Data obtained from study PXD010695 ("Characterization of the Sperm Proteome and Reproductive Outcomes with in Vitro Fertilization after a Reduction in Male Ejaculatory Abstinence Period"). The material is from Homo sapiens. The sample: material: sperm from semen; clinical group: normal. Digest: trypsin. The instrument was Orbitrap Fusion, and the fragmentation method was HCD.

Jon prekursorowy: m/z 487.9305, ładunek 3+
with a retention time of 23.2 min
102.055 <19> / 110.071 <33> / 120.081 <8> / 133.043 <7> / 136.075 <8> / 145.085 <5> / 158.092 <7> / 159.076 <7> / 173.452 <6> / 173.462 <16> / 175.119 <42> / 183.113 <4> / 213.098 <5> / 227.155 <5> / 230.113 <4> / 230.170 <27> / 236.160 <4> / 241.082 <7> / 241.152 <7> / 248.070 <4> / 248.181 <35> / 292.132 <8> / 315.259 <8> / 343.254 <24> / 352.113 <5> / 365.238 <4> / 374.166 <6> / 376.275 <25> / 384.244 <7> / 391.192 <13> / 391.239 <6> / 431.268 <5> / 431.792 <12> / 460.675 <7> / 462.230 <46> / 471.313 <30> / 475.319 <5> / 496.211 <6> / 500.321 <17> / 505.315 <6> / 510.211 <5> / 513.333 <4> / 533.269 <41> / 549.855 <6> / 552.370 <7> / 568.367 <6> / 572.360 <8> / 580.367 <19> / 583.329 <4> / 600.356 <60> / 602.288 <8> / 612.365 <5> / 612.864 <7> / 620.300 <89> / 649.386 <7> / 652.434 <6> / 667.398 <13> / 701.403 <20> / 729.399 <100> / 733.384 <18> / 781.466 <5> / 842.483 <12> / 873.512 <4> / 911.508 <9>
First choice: [+229.1629]-LQEELSAATDR, probability 0.99
Monoisotopic mass: 1460.7674 Da
Matched intensity: 62%
Bonds covered: 9 of 10
Organism: Homo sapiens
Neutral mass: 1460.770 Da
Assigned peaks:
| m/z | ion |
|---|---|
| 102.06 | immonium E |
| 158.09 | y1-NH3 |
| 159.08 | int(SA) |
| 175.12 | y1 |
| 230.11 | int(SAA) |
| 230.17 | cleaved tag |
| 315.26 | a1 |
| 343.25 | b1 |
| 374.17 | y3-NH3 |
| 391.19 | y3 |
| 462.23 | y4 |
| 471.31 | b2 |
| 533.27 | y5 |
| 572.36 | a3 |
| 583.33 | b3-NH3 |
| 600.36 | b3 |
| 602.29 | y6-H2O |
| 620.30 | y6 |
| 701.40 | a4 |
| 729.40 | b4 |
| 733.38 | y7 |
| 842.48 | b5 |
| 911.51 | b6-H2O |